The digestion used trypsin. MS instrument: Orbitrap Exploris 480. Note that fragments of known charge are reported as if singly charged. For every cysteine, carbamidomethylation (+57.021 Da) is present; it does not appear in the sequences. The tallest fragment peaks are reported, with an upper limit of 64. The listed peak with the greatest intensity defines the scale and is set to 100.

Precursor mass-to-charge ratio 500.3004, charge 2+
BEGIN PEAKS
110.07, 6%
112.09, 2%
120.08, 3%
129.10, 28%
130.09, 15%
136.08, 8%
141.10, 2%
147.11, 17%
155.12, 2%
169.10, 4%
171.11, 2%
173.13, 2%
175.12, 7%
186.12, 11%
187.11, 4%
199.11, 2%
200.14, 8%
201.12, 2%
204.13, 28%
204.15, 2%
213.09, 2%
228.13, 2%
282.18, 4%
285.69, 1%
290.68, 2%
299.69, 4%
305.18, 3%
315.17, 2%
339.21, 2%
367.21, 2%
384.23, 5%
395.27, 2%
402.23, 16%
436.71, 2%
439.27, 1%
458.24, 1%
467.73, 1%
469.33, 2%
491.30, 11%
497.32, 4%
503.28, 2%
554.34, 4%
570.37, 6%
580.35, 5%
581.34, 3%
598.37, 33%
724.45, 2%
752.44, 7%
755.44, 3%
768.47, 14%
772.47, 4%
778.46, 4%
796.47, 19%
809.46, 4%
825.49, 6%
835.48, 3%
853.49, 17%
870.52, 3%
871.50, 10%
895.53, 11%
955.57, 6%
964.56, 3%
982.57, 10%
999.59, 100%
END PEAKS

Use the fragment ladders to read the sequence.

At charge 2+, a precursor m/z of 500.3004 gives a neutral mass of 998.586 Da.

y series, C-terminal end first, starting from the mass of water plus a proton (19.018):
y1 147.11: +128.09 = K
y2 204.13: +57.02 = G
y3 305.18: +101.05 = T
y4 402.23: +97.05 = P
y5 503.28: +101.05 = T
y7 772.47: +269.19 = maybe L/I + R; order not shown
The gap from the last y ion to the whole peptide (MH+) is 227.12, which corresponds to maybe A + R, or L/I + N, or Q + V; order not shown

We read the b series from the N-terminus, starting from a proton (1.007):
b2 228.13: +227.12 = maybe A + R, or L/I + N, or Q + V; order not shown
b3 384.23: +156.10 = R
b4 497.32: +113.09 = L/I
b5 598.37: +101.05 = T
b7 796.47: +198.10 = maybe P + T; order not shown
b8 853.49: +57.02 = G
MH+ less water exceeds the last b ion by 128.09, corresponding to K

These singly charged ions give only part of the sequence: <227.12>RLTPTGK. L = Leu or Ile.

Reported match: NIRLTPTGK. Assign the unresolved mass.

- NI: calculated 227.127, observed 227.12
The peptide's calculated mass is 998.587 Da.

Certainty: 0.99
Peak assignments: y1 = 147.11; y2 = 204.13; y3 = 305.18; y4 = 402.23; y5 = 503.28; y7 = 772.47; b2 = 228.13; b3 = 384.23; b4 = 497.32; b5 = 598.37; b5²⁺ = 299.69; b7 = 796.47; b8 = 853.49; y1-H2O = 129.10; y1-NH3 = 130.09; y2-H2O = 186.12; y2-NH3 = 187.11; y7-NH3 = 755.44; b3-NH3 = 367.21; b5-H2O = 580.35; b5-NH3 = 581.34; b5-H2O²⁺ = 290.68; b6-H2O²⁺ = 339.21; b7-H2O = 778.46; b8-H2O = 835.48; a2 = 200.14; a4 = 469.33; a5 = 570.37; a7 = 768.47; a8 = 825.49; p-H2O²⁺ = 491.30; p = 999.59; int. TP-CO = 171.11; int. TP = 199.11; imm(R-NH3) = 112.09